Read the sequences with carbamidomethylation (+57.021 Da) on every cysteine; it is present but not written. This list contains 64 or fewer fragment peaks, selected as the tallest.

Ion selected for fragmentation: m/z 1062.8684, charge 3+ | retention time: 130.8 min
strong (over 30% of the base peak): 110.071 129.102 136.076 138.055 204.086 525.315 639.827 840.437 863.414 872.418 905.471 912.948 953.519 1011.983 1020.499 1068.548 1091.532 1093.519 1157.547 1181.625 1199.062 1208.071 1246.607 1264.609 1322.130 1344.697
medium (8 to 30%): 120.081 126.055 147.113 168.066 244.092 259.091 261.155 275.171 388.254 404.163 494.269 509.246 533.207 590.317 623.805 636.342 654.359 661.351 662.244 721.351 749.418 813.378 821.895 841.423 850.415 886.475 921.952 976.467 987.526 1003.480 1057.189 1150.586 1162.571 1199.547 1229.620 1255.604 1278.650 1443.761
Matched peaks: 147.113 [y1], 275.171 [y2], 388.254 [y3], 525.315 [y4], 654.359 [y5], 840.437 [y6], 953.519 [y7], 1068.548 [y8], 1181.625 [y9], 1344.697 [y10], 1443.761 [y11], 636.342 [b6], 749.418 [b7], 886.475 [b8], 987.526 [b9], 494.269 [b9²⁺], 1150.586 [b10], 1278.650 [b11], 639.827 [b11²⁺], 721.351 [b12²⁺], 821.895 [b14²⁺], 872.418 [b15²⁺], 921.952 [b16²⁺], 1003.480 [b17²⁺], 129.102 [y1-H2O], 1091.532 [y17-H2O²⁺], 813.378 [b14-NH3²⁺], 863.414 [b15-H2O²⁺], 912.948 [b16-H2O²⁺], 1057.189 [precursor-NH3³⁺], 110.071 [immonium H], 136.076 [immonium Y]
Interpretation: KGLSSYLHTYQYSNTVYLDLWEHLQK
Conf.: 99%
Modifications: none
Elemental formula: C148H216N36O43
Calculated mass: 3185.5822 Da
Precursor error: +0.4 ppm
Intensity explained: 52%
Backbone bonds with an ion: 19 of 25
Taxon: Mus musculus
Observed mass: 3185.583 Da
Residues the ladder does not order: K1-Y6, S13-N14
Apparently also in the isolation window: GGELPLRPDFFGPSQEHSAYQTIDSSSDAAADPFASLENK (4+, m/z 1063.75): 244.092 [b3], 261.155 [y2], 590.317 [y5], 661.351 [y6], 905.471 [y8], 1020.499 [y9], 1162.571 [y11]

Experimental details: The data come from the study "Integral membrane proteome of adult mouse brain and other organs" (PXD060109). organism=Mus musculus. Experimental condition: genotype: wild type; material: kidney; extract: integral membrane fraction (carbonate-extracted); time: adult. Proteins were digested with trypsin.